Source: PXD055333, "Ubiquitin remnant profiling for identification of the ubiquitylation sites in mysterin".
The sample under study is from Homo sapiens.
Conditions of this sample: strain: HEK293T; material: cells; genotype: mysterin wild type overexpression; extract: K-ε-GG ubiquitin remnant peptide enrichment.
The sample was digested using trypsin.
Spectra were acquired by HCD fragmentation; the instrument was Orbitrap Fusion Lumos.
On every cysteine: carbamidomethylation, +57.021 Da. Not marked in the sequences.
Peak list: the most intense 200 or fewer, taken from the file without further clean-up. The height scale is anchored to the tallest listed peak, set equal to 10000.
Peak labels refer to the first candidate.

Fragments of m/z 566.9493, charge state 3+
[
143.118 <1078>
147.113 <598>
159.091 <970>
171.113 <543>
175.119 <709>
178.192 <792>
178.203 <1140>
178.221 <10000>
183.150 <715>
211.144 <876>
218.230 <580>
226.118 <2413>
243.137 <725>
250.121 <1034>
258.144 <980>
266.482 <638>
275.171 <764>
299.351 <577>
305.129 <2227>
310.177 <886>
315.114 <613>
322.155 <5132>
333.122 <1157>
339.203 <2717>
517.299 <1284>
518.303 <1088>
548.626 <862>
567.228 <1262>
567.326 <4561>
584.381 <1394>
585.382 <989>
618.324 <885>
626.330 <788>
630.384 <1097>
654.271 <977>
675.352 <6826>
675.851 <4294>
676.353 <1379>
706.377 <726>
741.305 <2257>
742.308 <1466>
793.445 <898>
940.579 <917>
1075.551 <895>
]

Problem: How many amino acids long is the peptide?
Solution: Peptide length = 12 residues.

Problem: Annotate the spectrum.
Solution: 675.352: y10^2+; 322.155: a2; 675.851: y10^2+ isotope; 676.353: y10^2+ 2nd isotope; 517.299: y4; 630.384: y5; 258.144: y2-NH3; 159.091: imm W; 793.445: y6; 275.171: y2; 315.114: int PGC; 147.113: y1

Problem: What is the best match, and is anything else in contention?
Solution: WYPGCK[GG]YLLEQK
Certainty: very strong, 99%

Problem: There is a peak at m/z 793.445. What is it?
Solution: It is y6 at m/z 793.445: the last 6 residues (YLLEQK), charge 1+.

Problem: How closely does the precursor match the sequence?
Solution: Taking 566.9485 as the calculated m/z, the error equals +1.5 ppm.

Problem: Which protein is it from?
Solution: E3 ubiquitin-protein ligase XIAP (XIAP, P98170), residues 323 to 334.

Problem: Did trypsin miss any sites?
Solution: It has none.